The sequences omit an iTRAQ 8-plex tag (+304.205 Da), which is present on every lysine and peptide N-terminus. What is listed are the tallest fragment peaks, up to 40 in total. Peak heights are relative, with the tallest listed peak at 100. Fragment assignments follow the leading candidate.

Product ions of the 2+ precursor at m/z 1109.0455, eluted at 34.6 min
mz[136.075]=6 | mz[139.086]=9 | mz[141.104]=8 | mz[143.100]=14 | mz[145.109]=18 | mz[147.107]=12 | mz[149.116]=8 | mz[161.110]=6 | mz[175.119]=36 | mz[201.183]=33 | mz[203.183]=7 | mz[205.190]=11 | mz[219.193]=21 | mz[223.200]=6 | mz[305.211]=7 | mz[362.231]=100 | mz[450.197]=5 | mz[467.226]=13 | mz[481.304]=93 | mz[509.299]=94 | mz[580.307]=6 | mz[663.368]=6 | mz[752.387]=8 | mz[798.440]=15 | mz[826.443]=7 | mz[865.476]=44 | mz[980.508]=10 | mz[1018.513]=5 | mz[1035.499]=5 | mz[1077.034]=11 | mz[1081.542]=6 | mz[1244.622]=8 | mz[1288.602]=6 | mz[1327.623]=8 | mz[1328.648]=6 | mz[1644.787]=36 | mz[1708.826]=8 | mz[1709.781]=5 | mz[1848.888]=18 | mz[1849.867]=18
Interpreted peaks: 175.119 [y1 +R], 467.226 [y3 +YE], 580.307 [y4 +I], 752.387 [y6 +AT], 865.476 [y7 +L], 980.508 [y8 +D], 1081.542 [y9 +T], 1244.622 [y10 +Y], 362.231 [b1 +G], 509.299 [b2 +F], 663.368 [b4 +PG], 826.443 [b5 +Y], 450.197 [y3-NH3], 1644.787 [y14-CH4SO], 481.304 [a2], 798.440 [a5], 136.075 [imm Y], 305.211 [intact tag]
Assignment: GFPGYM[Oxidation]YTDLATIYER [very strong, 99%]
Molecular formula: C95[13C]7H149N22[15N]O30S
Share of listed intensity explained: 67%
Backbone bonds with an ion: 12 of 15
Precursor neutral mass: 2216.076 Da

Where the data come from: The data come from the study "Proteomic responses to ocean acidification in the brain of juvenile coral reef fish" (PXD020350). The specimen is from Acanthochromis polyacanthus. Peptides were produced with trypsin as the protease. Acquisition instrument: Q Exactive HF.